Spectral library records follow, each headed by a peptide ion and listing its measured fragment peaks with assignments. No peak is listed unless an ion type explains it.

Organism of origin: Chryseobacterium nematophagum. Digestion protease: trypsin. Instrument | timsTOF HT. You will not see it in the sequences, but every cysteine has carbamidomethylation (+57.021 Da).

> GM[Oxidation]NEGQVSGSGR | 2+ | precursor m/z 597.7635
448.148 10 b4+
463.225 100 y5+
565.765 21 parent-CH4SO++
589.243 13 parent-NH3++
690.349 37 y7+
732.299 11 b7+
747.372 96 y8+
876.419 30 y9+
990.453 51 y10+
1137.487 12 y11+
Certainty: 99%

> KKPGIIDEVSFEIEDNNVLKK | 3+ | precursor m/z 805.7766
388.293 2 y3+
496.278 2 int. PGIID
715.451 2 y6+
800.101 3 parent-NH3+++
830.469 5 y7+
959.512 5 y8+
1072.597 3 y9+
1214.675 2 b11+
1343.723 7 b12+
1348.712 1 y11+
1435.733 2 y12+
1456.820 3 b13+
1585.845 2 b14+
1891.964 2 y16+
2028.032 2 b18+
2062.058 2 y18+
2142.099 3 y19-NH3+
2159.129 66 y19+
2287.231 11 y20+
2415.321 100 parent+
Certainty: 99%

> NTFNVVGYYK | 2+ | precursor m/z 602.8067
310.175 22 y2+
345.156 8 b3-H2O+
363.166 6 b3+
459.199 4 b4-H2O+
473.244 9 y3+
477.212 7 b4+
530.260 65 y4+
559.248 6 b5-NH3+
576.278 13 b5+
593.796 8 parent-H2O++
629.330 76 y5+
728.401 34 y6+
825.413 14 y7-NH3+
842.444 100 y7+
972.481 5 y8-NH3+
989.509 87 y8+
1090.559 5 y9+
Certainty: 99%

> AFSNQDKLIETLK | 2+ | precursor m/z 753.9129
306.142 1 b3+
490.291 7 y4+
509.272 1 b9++
573.801 1 b10++
603.368 4 y5+
635.859 2 y11-H2O++
716.447 2 y6+
744.908 4 parent-H2O++
791.371 2 b7+
844.548 5 y7+
886.443 4 b8-H2O+
904.456 5 b8+
959.578 4 y8+
1017.531 2 b9+
1070.620 1 y9-NH3+
1087.621 2 y9+
1146.598 2 b10+
1201.682 5 y10+
1230.624 2 b11-NH3+
1271.698 3 y11-NH3+
1288.710 21 y11+
1435.791 5 y12+
1506.819 100 parent+
Certainty: 99%